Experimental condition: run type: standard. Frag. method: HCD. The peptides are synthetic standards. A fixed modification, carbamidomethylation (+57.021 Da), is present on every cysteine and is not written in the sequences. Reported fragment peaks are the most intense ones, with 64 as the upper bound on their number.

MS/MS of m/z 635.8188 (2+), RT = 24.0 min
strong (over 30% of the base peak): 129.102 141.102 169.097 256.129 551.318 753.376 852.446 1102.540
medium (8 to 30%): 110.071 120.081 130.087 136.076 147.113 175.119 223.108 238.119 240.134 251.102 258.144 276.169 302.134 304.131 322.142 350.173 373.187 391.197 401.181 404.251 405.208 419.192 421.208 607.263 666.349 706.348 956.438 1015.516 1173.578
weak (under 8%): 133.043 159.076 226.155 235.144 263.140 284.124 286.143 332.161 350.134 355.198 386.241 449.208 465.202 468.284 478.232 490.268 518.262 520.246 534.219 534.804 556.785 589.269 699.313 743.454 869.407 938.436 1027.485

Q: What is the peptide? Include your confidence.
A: PASYVSDFKEK
Confidence: secure, 99%
Not ruled out: none in contention

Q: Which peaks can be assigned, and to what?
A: F immonium 120.081; y1-18 129.102; y1-17 130.087; Y immonium 136.076; a2 141.102; y1 147.113; int AS 159.076; b2 169.097; int SY-28 223.108; int YV-28 235.144; b3-18 238.119; int SY 251.102; b3 256.129; y2-18 258.144; int YV 263.140; int FK 276.169; int VSD-18 284.124; int VSD 302.134; int ASY-18 304.131; int ASY 322.142; int SYV-18 332.161; int SDF 350.134; int SYV 350.173; y3-18 386.241; a4 391.197; b4-18 401.181; y3 404.251; b4 419.192; int ASYV 421.208; int SDFK 478.232; a5 490.268; b5 518.262; y4 551.318; y5 666.349; y6 753.376; y7 852.446; y8 1015.516; y9 1102.540; y10 1173.578

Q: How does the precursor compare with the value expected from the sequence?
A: The calculated m/z is 635.8193, so the error is -0.8 ppm.

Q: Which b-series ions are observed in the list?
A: b2, b3, b4 and b5.

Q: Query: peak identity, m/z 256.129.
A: The ion b3 accounts for m/z 256.129: the first 3 residues (PAS), charge 1+.